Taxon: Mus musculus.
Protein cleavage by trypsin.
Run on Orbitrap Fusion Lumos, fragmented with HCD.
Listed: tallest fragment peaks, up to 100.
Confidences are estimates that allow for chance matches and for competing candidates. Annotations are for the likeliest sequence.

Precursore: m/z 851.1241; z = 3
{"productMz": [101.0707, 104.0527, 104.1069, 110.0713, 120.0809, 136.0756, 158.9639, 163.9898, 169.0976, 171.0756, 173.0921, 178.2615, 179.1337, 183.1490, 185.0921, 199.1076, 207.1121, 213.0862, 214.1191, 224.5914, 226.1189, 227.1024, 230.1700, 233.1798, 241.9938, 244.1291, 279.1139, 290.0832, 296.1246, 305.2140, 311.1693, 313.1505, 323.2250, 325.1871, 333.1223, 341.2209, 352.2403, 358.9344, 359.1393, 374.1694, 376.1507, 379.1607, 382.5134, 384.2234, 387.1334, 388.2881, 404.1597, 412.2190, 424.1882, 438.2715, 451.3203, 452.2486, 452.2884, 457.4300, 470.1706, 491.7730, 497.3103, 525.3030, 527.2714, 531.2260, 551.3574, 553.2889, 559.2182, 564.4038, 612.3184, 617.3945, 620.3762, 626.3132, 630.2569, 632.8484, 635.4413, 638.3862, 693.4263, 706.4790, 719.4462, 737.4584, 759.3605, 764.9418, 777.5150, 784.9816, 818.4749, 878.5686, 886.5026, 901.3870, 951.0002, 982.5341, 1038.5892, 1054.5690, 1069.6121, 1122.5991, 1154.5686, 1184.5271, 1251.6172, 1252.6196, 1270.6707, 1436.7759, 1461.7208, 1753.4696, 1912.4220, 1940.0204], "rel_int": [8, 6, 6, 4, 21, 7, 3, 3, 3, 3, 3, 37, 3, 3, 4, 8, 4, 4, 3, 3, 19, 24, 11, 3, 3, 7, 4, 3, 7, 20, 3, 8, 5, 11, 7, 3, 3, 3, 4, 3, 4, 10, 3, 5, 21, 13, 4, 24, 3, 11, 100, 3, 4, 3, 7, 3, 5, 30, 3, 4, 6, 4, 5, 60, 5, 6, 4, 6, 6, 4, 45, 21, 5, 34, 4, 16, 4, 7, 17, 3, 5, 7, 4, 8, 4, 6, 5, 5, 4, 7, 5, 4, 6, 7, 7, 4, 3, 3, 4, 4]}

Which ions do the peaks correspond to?
451.3203 y1 +K[TMTpro]
564.4038 y2 +I
635.4413 y3 +A
706.4790 y4 +A
777.5150 y5 +A
878.5686 y6 +T
1038.5892 y7 +C[Carbamidomethyl]
632.8484 y9(2+) +PE
185.0921 b2 +SP
313.1505 b3 +Q
412.2190 b4 +V
525.3030 b5 +I
638.3862 b6 +L
737.4584 b7 +V
982.5341 b9 +NM
296.1246 b3-NH3
620.3762 b6-H2O
719.4462 b7-H2O
1122.5991 b11-H2O
384.2234 a4
497.3103 a5
173.0921 TA internal
199.1076 PE-CO internal
214.1191 VN internal
226.1189 PQ internal
227.1024 PE internal
244.1291 TAA internal
290.0832 EC[Carbamidomethyl] internal
325.1871 PQV internal
333.1223 C[Carbamidomethyl]TA internal
341.2209 QVI internal
374.1694 FPE internal
387.1334 PEC[Carbamidomethyl] internal
404.1597 NMAS internal
438.2715 PQVI internal
551.3574 PQVIL internal
559.2182 PEC[Carbamidomethyl]TA internal
630.2569 PEC[Carbamidomethyl]TAA internal
101.0707 imm. Q
104.0527 imm. M
120.0809 imm. F
305.2140 cleaved tag

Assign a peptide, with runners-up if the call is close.
- SPQVILVNMASFPEC[Carbamidomethyl]TAAAIK[TMTpro], confident

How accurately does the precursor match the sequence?
The calculated m/z comes out at 851.1243, for an error of -0.2 ppm.

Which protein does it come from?
Ribosome-recycling factor, mitochondrial (Mrrf, Q9D6S7), residues 140 to 160.

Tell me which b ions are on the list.
b2, b3, b4, b5, b6, b7 and b9.